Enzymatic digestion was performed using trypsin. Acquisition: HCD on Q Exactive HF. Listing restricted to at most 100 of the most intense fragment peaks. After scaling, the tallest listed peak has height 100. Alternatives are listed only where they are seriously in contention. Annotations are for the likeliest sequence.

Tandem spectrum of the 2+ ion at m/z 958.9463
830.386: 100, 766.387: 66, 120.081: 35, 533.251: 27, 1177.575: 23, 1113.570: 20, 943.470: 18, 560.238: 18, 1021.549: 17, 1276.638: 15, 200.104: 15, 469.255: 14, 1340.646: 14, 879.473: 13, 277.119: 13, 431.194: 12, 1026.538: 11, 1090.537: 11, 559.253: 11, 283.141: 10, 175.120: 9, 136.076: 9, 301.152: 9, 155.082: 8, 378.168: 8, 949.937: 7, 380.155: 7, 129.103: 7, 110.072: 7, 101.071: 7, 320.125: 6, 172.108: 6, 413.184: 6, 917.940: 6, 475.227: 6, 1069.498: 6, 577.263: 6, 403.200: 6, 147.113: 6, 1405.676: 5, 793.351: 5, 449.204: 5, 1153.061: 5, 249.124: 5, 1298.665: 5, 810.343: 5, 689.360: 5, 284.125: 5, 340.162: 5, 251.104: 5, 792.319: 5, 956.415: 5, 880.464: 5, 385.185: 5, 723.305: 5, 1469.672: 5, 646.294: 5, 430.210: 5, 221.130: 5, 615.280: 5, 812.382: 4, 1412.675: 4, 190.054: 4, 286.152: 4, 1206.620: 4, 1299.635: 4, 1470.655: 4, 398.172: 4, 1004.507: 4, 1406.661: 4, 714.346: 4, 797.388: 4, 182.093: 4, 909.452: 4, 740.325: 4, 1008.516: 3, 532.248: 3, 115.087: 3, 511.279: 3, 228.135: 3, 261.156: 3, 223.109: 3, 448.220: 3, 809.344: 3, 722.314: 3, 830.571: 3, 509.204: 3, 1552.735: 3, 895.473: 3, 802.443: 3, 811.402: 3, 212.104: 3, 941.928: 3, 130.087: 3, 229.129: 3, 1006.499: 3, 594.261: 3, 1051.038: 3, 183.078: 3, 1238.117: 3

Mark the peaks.
| m/z | ion |
|---|---|
| 175.12 | y1 |
| 533.25 | y5 |
| 830.39 | y8 |
| 943.47 | y9 |
| 1090.54 | y10 |
| 1177.58 | y11 |
| 1469.67 | y13 |
| 200.10 | b2 |
| 301.15 | b3 |
| 448.22 | b4 |
| 577.26 | b5 |
| 740.33 | b6 |
| 469.26 | y5-CH4SO |
| 766.39 | y8-CH4SO |
| 812.38 | y8-H2O |
| 879.47 | y9-CH4SO |
| 1026.54 | y10-CH4SO |
| 1113.57 | y11-CH4SO |
| 1276.64 | y12-CH4SO |
| 1405.68 | y13-CH4SO |
| 182.09 | b2-H2O |
| 183.08 | b2-NH3 |
| 283.14 | b3-H2O |
| 284.13 | b3-NH3 |
| 430.21 | b4-H2O |
| 431.19 | b4-NH3 |
| 559.25 | b5-H2O |
| 560.24 | b5-NH3 |
| 722.31 | b6-H2O |
| 723.31 | b6-NH3 |
| 809.34 | b7-H2O |
| 956.42 | b8-H2O |
| 1069.50 | b9-H2O |
| 101.07 | a1 |
| 172.11 | a2 |
| 949.94 | parent-H2O 2+ |
| 221.13 | internal-TF-CO |
| 223.11 | internal-YS-CO |
| 249.12 | internal-TF |
| 251.10 | internal-YS |
| 277.12 | internal-FE |
| 378.17 | internal-TFE |
| 398.17 | internal-YSF |
| 449.20 | internal-ATFE |
| 120.08 | immonium F |
| 136.08 | immonium Y |

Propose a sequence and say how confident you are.
QATFEYSFIPAEPM(+15.99)GGR
Certainty: confident, 98%

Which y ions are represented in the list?
y1, y5, y8, y9, y10, y11 and y13.

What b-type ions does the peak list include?
b2, b3, b4, b5 and b6.

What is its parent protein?
Translocon-associated protein subunit alpha (SSR1, P43307), residues 151 to 167.